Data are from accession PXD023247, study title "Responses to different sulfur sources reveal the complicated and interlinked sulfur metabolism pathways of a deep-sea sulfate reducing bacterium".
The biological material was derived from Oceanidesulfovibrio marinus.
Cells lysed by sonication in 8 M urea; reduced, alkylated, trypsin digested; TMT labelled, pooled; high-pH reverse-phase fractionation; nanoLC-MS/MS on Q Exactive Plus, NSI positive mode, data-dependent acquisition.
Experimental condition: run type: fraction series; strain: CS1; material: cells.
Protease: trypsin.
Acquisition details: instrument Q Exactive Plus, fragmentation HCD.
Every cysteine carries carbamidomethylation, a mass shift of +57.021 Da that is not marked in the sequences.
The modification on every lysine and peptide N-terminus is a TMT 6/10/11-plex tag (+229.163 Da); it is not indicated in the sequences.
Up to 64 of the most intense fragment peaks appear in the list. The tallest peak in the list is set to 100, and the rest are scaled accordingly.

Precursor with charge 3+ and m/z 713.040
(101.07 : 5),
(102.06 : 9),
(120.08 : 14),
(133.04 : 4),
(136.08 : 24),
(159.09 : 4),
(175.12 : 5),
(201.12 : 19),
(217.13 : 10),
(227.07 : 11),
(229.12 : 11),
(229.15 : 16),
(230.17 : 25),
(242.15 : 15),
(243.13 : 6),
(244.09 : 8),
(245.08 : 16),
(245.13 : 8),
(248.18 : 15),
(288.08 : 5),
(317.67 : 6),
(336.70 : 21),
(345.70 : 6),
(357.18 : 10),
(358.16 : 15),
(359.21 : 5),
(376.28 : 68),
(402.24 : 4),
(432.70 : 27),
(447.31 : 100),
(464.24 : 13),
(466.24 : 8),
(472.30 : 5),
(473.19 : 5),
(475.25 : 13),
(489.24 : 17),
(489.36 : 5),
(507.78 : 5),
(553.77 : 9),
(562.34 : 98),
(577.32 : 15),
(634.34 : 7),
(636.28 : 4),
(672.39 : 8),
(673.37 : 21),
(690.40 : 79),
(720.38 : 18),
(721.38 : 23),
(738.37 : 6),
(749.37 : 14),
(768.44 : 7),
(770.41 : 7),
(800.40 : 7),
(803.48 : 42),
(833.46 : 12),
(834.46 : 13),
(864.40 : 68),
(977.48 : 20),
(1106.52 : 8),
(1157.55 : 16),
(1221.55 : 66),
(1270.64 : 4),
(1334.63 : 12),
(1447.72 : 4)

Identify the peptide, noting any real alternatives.
SM[Oxidation]LGDDIEDILQDAK - firm

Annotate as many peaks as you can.
- y2, 447.31
- y3, 562.34
- y4, 690.40
- y1, 376.28
- b6, 864.40
- b9, 1221.55
- y5, 803.48
- tag ion, 230.17
- a5, 721.38
- y4-H2O^2, 336.70
- y4-NH3, 673.37
- b7, 977.48
- DI-CO internal, 201.12
- b9-CH4SO, 1157.55
- ED internal, 245.08
- b3, 577.32
- DIE internal, 358.16
- LQ internal, 242.15
- b5, 749.37
- b2, 464.24
- b10, 1334.63
- ED-H2O internal, 227.07
- DI internal, 229.12
- LQD internal, 357.18
- immonium E, 102.06
- y4-H2O, 672.39
- b8, 1106.52
- QD internal, 244.09
- b4, 634.34
- b6-CH4SO, 800.40
- y4^2, 345.70
- IE internal, 243.13
- immonium Q, 101.07
- DDIE internal, 473.19
- GDD internal, 288.08
- b10-CH4SO, 1270.64
- b11, 1447.72
- y5^2, 402.24

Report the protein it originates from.
Chemotaxis protein CheX (DQK91_15550, A0A6P1ZDF9), residues 75 to 89.

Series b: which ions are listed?
b2, b3, b4, b5, b6, b7, b8, b9, b10 and b11.